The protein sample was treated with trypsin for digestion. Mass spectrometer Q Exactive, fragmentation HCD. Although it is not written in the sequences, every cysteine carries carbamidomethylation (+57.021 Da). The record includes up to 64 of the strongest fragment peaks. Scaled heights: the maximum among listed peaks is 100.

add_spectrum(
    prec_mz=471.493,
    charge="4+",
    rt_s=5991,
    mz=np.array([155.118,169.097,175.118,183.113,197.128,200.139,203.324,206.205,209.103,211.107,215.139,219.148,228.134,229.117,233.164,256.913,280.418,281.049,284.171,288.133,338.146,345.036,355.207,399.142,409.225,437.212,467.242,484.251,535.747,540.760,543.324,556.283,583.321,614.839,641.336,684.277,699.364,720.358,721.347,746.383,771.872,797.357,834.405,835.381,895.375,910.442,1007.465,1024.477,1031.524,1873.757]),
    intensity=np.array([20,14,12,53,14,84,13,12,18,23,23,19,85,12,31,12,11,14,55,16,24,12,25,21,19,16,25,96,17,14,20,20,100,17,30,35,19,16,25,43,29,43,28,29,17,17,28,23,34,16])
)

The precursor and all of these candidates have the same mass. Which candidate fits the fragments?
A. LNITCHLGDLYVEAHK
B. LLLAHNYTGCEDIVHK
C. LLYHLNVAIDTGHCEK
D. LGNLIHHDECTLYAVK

LNITCHLGDLYVEAHK, listed as A.

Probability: 99%
Peak labels: internal-IT-H2O at 197.13, a2 at 200.14, internal-AH at 209.10, b2-NH3 at 211.11, internal-IT at 215.14, b2 at 228.13, internal-DL at 229.12, y2 at 284.17, internal-EAH at 338.15, y3 at 355.21, internal-TCH at 399.14, internal-VEAH at 437.21, y4 at 484.25, y5 at 583.32, y11^2 at 641.34, y12^2 at 721.35, y6 at 746.38, y13^2 at 771.87, b9-NH3 at 1007.47, y9 at 1031.52